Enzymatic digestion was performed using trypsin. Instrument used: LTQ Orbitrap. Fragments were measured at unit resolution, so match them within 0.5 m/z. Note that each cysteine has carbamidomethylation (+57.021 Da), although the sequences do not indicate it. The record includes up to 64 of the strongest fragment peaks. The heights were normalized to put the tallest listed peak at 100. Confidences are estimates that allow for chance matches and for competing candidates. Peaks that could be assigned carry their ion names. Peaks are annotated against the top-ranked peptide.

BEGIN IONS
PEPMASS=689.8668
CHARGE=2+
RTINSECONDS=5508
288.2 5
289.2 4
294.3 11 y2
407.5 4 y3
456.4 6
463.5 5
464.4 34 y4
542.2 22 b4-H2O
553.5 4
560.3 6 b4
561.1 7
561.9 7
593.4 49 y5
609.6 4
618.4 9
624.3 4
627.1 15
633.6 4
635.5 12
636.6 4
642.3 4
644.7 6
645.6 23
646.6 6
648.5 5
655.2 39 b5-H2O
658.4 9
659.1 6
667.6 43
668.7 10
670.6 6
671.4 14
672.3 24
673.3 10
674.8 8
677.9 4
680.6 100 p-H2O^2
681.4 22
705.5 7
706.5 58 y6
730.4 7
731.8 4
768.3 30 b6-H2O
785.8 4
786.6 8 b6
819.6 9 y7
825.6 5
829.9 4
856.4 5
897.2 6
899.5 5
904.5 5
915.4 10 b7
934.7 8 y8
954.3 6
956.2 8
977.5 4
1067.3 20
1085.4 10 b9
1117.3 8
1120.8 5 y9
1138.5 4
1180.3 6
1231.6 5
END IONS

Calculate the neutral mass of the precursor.
That works out to 1377.719 Da: (m/z − 1.00728) × 2.

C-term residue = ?
Arginine, i.e. R.

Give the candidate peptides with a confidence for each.
EEWDIIEGLIR[+6.0201] (0.99)

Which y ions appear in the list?
y2, y3, y4, y5, y6, y7, y8 and y9.

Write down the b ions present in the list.
b4, b6, b7 and b9.

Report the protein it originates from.
2,4-dienoyl-CoA reductase [(3E)-enoyl-CoA-producing], mitochondrial (Decr1, Q9CQ62), residues 320 to 330.